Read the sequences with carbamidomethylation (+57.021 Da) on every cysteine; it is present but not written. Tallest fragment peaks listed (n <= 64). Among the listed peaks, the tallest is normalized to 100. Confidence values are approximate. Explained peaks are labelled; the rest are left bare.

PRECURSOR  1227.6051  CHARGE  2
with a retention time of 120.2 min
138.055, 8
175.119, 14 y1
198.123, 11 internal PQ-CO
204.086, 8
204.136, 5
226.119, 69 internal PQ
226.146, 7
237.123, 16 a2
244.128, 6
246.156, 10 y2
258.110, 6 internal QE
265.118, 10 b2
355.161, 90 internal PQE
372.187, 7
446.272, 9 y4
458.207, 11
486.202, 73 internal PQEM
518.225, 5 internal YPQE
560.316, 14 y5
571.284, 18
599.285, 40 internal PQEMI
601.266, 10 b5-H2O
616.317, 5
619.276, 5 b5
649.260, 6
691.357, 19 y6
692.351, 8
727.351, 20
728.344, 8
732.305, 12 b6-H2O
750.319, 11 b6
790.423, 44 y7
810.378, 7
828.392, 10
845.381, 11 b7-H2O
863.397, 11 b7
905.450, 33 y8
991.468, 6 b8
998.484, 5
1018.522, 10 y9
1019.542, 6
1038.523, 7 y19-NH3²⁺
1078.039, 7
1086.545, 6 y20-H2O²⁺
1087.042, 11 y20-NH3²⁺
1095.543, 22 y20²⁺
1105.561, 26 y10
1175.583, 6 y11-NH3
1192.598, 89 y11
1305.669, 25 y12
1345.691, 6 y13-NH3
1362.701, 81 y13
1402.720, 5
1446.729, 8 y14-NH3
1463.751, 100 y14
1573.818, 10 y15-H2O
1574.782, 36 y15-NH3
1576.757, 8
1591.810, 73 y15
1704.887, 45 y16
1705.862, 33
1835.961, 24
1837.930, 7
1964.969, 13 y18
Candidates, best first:
1) TYPQEMIQTGISSIDVMNSIAR	very high, 99%
Modified residues: none | Mass error: +1.1 ppm

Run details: Digestion of the proteins employed trypsin. The mass spectrometer was Q Exactive HF.